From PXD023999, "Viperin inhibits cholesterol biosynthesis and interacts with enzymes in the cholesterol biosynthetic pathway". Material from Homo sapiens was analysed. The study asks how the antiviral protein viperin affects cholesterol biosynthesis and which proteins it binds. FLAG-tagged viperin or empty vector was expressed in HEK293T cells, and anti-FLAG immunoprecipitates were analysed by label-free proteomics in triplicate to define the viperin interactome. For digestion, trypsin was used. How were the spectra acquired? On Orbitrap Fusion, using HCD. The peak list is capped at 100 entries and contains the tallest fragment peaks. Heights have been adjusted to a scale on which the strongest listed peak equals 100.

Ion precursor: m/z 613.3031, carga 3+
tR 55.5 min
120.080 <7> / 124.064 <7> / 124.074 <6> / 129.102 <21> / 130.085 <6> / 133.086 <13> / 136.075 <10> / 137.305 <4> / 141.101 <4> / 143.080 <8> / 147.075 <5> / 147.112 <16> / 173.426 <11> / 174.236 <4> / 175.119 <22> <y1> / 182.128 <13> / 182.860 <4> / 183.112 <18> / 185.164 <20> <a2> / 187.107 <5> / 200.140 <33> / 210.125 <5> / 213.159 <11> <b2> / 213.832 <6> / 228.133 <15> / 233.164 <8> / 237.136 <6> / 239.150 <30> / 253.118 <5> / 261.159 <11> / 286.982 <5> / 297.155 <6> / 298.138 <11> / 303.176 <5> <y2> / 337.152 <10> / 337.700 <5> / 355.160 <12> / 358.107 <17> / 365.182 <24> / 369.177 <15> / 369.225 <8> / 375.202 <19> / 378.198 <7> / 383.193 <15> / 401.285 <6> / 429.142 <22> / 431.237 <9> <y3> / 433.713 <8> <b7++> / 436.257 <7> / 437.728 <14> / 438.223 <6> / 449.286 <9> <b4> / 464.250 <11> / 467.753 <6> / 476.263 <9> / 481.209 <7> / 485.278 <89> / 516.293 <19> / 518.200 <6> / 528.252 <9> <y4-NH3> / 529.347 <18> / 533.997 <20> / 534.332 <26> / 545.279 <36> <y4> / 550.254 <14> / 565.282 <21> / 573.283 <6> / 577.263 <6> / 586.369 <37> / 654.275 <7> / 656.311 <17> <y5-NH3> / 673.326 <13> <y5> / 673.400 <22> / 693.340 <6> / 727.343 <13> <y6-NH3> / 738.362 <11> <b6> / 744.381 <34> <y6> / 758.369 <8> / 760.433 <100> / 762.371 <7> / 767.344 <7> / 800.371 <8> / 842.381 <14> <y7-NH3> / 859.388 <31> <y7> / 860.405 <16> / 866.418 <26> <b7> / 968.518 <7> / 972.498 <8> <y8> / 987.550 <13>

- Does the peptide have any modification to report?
  Yes, it is modified: carbamidomethylation on C5.

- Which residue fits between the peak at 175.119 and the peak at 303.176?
  Taking the difference yields 128.057, in agreement with glutamine (Q), residue mass 128.059.

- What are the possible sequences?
  LVVHC(+57.02)EQLDAQNQQR (prob. 99%)

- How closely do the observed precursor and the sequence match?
  Calculated m/z: 613.3040; error: -1.4 ppm.

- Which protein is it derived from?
  Nucleolar pre-ribosomal-associated protein 1 (URB1, O60287), residues 964 to 978.